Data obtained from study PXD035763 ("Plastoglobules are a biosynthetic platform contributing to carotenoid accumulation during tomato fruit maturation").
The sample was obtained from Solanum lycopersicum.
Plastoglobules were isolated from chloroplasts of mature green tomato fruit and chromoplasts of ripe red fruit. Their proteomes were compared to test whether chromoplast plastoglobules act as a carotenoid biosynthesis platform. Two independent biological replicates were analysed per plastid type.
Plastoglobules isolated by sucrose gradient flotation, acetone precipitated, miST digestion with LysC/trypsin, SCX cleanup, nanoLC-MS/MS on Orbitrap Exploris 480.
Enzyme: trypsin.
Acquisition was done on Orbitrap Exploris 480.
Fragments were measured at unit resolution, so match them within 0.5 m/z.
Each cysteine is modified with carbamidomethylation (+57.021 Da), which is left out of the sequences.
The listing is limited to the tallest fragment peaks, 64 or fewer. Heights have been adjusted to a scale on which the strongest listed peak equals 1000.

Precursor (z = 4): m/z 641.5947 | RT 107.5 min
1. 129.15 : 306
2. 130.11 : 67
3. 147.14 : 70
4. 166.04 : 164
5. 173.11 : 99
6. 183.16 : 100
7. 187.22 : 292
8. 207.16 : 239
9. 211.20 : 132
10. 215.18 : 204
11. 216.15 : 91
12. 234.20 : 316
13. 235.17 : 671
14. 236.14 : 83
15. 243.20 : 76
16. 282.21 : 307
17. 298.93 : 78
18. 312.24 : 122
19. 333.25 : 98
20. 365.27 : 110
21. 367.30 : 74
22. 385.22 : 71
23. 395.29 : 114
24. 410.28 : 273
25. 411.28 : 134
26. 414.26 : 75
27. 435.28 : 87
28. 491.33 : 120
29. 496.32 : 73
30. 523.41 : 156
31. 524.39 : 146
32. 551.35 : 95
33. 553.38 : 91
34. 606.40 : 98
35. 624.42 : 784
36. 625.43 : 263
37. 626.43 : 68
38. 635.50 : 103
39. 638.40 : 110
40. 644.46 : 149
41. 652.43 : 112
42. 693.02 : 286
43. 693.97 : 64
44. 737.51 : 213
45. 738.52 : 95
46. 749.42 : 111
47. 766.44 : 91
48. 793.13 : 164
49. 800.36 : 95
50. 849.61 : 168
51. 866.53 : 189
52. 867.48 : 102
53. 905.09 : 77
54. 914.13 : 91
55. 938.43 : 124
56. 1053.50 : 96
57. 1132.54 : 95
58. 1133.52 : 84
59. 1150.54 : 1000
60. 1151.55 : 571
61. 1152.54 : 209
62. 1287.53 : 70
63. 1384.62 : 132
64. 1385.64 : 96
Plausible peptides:
1. TLKPLAIELSLPHPDGDQFGTVSK (prob. 0.50)
2. TLKPIAIELSLPHPDGDQFGTVSK (prob. 0.50)
Mass alone cannot separate the I and L versions.
Marked peaks, assuming the first: 1150.54 y11; 624.42 b6; 1151.55 y11 iso1; 234.20 y2; 129.15 y1-H2O; 187.22 a2; 693.02 y13++; 625.43 b6 iso1; 737.51 b7; 215.18 b2; 866.53 b8; 849.61 y16++; 793.13 y15++; 644.46 y12++; 1384.62 y13; 938.43 y9; 491.33 y5; 749.42 y14++ or y7-NH3; 638.40 y6; 635.50 y12-H2O++; 867.48 b8 iso1; 333.25 y3; 606.40 b6-H2O; 1053.50 y10; 1385.64 y13 iso1; 738.52 b7 iso1; 1132.54 y11-H2O; 553.38 b5; 914.13 y17++; 766.44 y7; 905.09 y17-H2O++; 1287.53 y12; 147.14 y1